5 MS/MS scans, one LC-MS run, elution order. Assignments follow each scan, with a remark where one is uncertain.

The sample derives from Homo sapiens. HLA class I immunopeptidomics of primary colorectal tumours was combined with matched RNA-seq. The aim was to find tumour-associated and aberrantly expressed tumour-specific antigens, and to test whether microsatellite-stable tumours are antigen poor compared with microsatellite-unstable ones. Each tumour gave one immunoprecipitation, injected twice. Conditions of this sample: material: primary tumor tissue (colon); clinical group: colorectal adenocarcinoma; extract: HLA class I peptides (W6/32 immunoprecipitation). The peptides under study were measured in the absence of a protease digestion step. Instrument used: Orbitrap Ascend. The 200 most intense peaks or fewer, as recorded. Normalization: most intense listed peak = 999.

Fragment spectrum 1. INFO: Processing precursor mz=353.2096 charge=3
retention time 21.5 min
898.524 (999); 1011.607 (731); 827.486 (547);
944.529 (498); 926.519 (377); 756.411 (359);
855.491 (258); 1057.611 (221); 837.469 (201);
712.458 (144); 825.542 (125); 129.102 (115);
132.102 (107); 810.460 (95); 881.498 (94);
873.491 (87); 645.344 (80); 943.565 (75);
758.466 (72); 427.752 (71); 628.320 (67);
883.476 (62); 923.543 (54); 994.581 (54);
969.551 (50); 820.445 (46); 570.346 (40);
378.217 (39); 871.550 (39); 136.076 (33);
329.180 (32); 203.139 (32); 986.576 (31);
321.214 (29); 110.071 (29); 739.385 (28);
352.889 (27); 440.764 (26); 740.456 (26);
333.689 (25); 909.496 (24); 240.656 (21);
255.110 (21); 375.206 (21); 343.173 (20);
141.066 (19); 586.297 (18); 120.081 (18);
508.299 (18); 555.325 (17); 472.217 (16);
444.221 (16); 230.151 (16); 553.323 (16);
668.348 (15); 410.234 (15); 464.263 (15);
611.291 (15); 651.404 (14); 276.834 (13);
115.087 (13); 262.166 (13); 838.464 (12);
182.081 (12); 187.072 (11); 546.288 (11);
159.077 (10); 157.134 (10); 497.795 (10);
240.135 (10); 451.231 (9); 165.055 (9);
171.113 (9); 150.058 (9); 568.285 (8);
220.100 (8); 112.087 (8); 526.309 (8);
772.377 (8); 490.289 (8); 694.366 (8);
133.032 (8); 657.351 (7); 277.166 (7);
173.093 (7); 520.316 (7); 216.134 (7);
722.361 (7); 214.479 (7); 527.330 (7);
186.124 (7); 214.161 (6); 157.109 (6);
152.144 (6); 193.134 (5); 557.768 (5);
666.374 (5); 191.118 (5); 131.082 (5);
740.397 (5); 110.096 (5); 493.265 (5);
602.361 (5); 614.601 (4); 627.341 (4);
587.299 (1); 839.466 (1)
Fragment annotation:
132.102: y1 +L
203.139: y2 +A
871.550: y7
986.576: y8 +D
187.072: b2 +AD
343.173: b3 +R
472.217: b4 +E
628.320: b5 +R
756.411: b6 +K
926.519: b8 +VA
969.551: y8-NH3
611.291: b5-NH3
739.385: b6-NH3
837.469: b7-H2O
909.496: b8-NH3
159.077: a2
444.221: a4
898.524: a8
1057.611: parent
570.346: RERK internal
112.087: immonium R-NH3
Leading candidate: ADRERKVAL 99%
Calculated monoisotopic mass: 1056.6040 Da
Error: +2.8 ppm
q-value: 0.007
Order not fixed by the main ion series: none

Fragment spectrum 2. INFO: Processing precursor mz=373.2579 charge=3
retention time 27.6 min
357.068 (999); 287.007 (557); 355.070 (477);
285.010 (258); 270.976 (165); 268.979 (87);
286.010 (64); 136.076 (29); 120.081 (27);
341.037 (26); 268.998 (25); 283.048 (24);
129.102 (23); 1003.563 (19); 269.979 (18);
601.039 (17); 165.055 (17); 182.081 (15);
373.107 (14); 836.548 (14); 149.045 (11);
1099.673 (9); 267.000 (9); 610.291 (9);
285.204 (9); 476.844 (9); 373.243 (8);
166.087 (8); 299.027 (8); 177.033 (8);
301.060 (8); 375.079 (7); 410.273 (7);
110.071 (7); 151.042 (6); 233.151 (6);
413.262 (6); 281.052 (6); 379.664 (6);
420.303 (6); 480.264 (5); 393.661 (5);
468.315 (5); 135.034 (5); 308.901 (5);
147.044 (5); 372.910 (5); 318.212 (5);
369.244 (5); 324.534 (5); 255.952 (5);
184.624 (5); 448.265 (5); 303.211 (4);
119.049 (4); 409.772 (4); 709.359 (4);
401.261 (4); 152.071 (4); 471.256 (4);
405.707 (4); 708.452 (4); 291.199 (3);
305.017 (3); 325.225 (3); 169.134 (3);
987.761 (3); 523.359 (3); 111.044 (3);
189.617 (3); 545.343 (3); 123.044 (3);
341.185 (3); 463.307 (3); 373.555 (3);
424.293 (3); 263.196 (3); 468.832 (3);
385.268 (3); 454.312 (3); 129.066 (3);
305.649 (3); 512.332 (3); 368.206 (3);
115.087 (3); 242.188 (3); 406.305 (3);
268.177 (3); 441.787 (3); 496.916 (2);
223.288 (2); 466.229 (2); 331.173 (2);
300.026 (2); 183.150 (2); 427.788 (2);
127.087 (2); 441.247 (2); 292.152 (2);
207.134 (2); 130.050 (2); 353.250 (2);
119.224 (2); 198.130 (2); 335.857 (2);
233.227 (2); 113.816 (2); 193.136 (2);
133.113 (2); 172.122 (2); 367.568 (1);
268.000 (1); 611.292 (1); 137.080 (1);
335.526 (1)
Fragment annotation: no assignments
Leading candidate: unknown

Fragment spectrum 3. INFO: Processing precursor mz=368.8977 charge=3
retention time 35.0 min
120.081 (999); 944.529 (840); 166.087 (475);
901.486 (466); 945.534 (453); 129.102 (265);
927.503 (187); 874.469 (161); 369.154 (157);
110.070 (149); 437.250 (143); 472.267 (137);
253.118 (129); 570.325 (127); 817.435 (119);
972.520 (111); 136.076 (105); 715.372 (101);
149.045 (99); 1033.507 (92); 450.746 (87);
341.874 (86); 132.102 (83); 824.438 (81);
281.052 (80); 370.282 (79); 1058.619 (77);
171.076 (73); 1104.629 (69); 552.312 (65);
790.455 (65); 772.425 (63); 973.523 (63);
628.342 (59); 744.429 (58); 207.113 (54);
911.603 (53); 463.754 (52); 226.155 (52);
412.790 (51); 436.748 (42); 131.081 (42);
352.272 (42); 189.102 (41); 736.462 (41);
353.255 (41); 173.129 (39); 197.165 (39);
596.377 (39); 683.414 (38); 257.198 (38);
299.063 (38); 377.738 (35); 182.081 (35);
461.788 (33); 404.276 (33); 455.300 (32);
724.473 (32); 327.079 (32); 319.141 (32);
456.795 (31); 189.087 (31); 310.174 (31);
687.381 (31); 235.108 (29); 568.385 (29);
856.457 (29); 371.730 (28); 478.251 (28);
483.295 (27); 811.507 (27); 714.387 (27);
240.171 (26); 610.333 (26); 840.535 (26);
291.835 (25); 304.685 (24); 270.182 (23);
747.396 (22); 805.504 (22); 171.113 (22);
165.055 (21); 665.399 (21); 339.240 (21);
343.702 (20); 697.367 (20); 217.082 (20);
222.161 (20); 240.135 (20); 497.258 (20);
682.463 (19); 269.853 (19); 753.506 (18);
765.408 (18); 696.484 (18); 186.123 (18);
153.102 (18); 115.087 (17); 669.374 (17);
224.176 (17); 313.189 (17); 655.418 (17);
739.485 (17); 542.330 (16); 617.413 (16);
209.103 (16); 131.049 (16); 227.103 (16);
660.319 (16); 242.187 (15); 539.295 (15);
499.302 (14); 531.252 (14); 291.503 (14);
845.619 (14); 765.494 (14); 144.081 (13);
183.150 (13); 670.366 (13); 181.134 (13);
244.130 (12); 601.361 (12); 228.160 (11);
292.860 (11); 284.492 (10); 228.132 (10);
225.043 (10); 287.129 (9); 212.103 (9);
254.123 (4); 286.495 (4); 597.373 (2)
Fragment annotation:
166.087: y1 +F
257.198: b2 +KK
129.102: b2++
568.385: b5 +LTP
696.484: b6 +K
412.790: b7++ +K
240.171: b2-NH3
352.272: b3-H2O
353.255: b3-NH3
404.276: b7-NH3++
461.788: b8-NH3++
455.300: TPKK internal
120.081: immonium F
Leading candidate: KKLTPKKDF 35%

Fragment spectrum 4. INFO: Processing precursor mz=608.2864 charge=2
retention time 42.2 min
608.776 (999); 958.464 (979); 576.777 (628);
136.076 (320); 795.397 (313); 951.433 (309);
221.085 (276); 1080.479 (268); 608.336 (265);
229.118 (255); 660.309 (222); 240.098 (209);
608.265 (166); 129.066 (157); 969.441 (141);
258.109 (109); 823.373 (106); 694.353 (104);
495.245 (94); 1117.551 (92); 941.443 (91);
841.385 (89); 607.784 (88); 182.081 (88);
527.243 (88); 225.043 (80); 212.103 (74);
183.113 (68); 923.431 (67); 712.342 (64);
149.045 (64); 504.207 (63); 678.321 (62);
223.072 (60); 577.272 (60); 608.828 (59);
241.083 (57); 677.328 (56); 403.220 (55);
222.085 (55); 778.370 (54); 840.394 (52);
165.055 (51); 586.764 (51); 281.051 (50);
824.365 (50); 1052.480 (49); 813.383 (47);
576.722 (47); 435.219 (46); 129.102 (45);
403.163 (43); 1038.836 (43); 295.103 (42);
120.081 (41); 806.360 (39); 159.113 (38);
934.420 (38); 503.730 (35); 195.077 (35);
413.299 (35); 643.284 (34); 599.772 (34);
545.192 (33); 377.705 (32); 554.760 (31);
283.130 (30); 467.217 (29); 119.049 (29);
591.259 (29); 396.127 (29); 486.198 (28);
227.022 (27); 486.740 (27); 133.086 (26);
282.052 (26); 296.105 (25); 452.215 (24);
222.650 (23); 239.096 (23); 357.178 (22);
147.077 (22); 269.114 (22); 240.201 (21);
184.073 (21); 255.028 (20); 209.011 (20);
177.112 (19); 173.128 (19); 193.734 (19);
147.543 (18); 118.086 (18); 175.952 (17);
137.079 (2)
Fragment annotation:
118.086: y1 +V
694.353: y5
795.397: y6 +T
958.464: y7 +Y
258.109: b2 +EQ
678.321: b5 +YTR
841.385: b6 +Y
969.441: b7 +Q
229.118: y2-H2O
357.178: y3-H2O
677.328: y5-NH3
778.370: y6-NH3
941.443: y7-NH3
240.098: b2-H2O
241.083: b2-NH3
403.163: b3-H2O
504.207: b4-H2O
660.309: b5-H2O
823.373: b6-H2O
824.365: b6-NH3
951.433: b7-H2O
1080.479: b8-H2O
599.772: parent-NH3++
577.272: RYQE internal
136.076: immonium Y
137.079: immonium Y isotope
Leading candidate: EQYTRYQEV 99%
Calculated monoisotopic mass: 1214.5568 Da
Error: +1.2 ppm
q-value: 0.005
Order not fixed by the main ion series: E1-Q2

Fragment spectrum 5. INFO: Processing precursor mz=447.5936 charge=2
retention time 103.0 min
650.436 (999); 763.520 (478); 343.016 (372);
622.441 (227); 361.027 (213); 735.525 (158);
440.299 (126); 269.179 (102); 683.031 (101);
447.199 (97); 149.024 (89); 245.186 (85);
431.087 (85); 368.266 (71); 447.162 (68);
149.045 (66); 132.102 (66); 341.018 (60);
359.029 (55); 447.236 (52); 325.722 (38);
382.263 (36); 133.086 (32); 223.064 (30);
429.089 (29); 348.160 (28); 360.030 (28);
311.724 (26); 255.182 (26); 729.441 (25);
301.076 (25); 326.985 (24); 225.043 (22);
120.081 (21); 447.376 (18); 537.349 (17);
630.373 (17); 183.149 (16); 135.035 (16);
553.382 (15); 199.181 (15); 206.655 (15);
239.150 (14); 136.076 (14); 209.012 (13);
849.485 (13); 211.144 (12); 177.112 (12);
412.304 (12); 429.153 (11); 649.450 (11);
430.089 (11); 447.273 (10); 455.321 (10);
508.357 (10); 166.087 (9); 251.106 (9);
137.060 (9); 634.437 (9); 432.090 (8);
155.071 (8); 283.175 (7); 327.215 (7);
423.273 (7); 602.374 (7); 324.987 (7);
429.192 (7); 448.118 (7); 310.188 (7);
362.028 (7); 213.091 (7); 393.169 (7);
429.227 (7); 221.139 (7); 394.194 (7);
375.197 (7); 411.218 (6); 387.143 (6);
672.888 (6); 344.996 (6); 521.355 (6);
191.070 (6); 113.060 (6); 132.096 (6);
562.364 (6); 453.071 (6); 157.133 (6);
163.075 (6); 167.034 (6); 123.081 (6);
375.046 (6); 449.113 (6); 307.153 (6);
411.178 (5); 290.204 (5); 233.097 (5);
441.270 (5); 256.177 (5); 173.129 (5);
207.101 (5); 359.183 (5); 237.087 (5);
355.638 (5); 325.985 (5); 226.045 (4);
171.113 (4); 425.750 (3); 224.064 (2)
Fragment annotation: no assignments
Leading candidate: unidentified